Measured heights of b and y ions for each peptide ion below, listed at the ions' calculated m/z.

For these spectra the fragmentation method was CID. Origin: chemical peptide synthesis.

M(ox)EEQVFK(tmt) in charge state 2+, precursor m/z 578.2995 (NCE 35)
277.085	9	b2
375.739	2	y4²⁺
376.276	31	y1
406.128	14	b3
440.260	1	y5²⁺
504.782	1	y6²⁺
523.344	100	y2
534.186	18	b4
622.413	27	y3
633.255	45	b5
750.471	22	y4
780.323	11	b6
879.514	11	y5

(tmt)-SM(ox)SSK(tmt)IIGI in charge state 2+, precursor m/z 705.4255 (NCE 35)
317.202	5	b1
464.238	2	b2
498.283	15	b5²⁺
551.270	3	b3
554.825	59	b6²⁺
611.367	100	b7²⁺
639.878	22	b8²⁺
772.549	3	y5
859.581	4	y6
946.613	5	y7
995.560	1	b5
1093.649	3	y8
1108.644	1	b6

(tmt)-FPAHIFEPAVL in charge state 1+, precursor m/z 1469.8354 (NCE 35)
474.291	2	b2
528.303	2	y5
545.328	9	b3
675.371	2	y6
682.387	40	b4
795.471	50	b5
925.514	7	y8
942.540	28	b6
1071.583	100	b7
1093.604	15	y10
1168.635	3	b8
1239.672	9	b9
1338.741	22	b10

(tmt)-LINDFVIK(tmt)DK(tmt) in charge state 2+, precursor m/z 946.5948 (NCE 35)
343.254	18	b1
376.276	53	y1
456.338	11	b2
491.303	11	y2
530.860	2	y5²⁺
570.381	5	b3
604.394	75	y6²⁺
661.908	4	y7²⁺
685.408	75	b4
701.447	14	b8²⁺
718.929	13	y8²⁺
758.961	70	b9²⁺
775.471	10	y9²⁺
832.477	24	b5
848.561	32	y3
931.545	25	b6
961.645	21	y4
1044.629	16	b7
1060.713	12	y5
1207.781	66	y6
1322.808	12	y7
1401.887	15	b8
1436.851	24	y8
1516.914	100	b9
1549.935	21	y9

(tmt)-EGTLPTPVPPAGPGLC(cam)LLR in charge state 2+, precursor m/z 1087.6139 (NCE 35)
359.213	5	b1
416.234	5	b2
517.282	27	b3
561.318	1	y4
575.824	4	y11²⁺
630.366	46	b4
727.419	3	b5
772.935	1	y15²⁺
828.476	26	y7
829.477	7	y16²⁺
885.497	9	y8
925.519	2	b7
956.535	2	y9
1024.588	58	b8
1053.587	7	y10
1150.640	100	y11
1249.708	2	y12
1289.730	4	b11
1346.761	40	y13
1447.809	3	y14
1500.826	3	b14
1544.862	73	y15
1613.910	1	b15
1657.946	6	y16
1758.994	1	y17
1816.015	4	y18
2000.109	1	b18

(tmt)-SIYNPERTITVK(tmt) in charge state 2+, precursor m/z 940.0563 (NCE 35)
317.202	15	b1
376.276	80	y1
430.286	28	b2
473.816	10	y6²⁺
475.344	26	y2
545.298	3	b7²⁺
576.392	35	y3
586.864	19	y8²⁺
593.350	29	b3
595.822	5	b8²⁺
643.885	8	y9²⁺
652.364	1	b9²⁺
689.476	25	y4
702.888	25	b10²⁺
707.393	100	b4
725.417	11	y10²⁺
752.422	26	b11²⁺
781.959	18	y11²⁺
790.524	29	y5
804.445	6	b5
933.488	20	b6
946.625	49	y6
1075.667	5	y7
1089.589	15	b7
1172.720	63	y8
1190.637	11	b8
1286.763	29	y9
1303.721	20	b9
1404.768	19	b10
1449.826	37	y10
1503.837	71	b11
1562.910	13	y11

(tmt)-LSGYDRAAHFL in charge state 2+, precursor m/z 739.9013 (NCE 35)
279.170	2	y2
279.655	1	y5²⁺
343.254	10	b1
416.229	4	y3
430.286	4	b2
461.253	3	b6²⁺
487.266	4	y4
496.751	1	y8²⁺
496.772	2	b7²⁺
525.262	1	y9²⁺
532.290	5	b8²⁺
558.303	2	y5
568.778	1	y10²⁺
600.820	59	b9²⁺
650.371	3	b4
674.354	100	b10²⁺
714.405	39	y6
765.398	41	b5
829.432	2	y7
921.499	4	b6
992.495	3	y8
1049.516	6	y9
1063.573	7	b8
1136.548	22	y10
1200.632	3	b9

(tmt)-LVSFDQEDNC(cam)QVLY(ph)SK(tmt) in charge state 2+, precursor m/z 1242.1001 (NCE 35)
376.276	5	y1
442.323	17	b2
463.308	16	y2
529.355	10	b3
676.423	8	b4
706.337	20	y3
791.450	100	b5
819.422	32	y4
918.490	16	y5
919.509	20	b6
1021.442	2	y14²⁺
1048.551	24	b7
1070.977	1	y15²⁺
1163.578	92	b8
1206.579	5	y7
1277.621	12	b9
1320.622	62	y8
1435.649	18	y9
1437.652	9	b10
1564.692	3	y10
1565.710	15	b11
1664.779	23	b12
1692.750	2	y11
1777.863	16	b13
1807.777	7	y12
1954.846	4	y13

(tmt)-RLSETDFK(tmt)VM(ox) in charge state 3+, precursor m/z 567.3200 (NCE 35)
358.219	11	b4²⁺
466.256	100	b6²⁺
493.265	11	y6²⁺
539.790	28	b7²⁺
557.786	28	y7²⁺
718.419	17	b8²⁺
767.953	28	b9²⁺
769.448	22	y4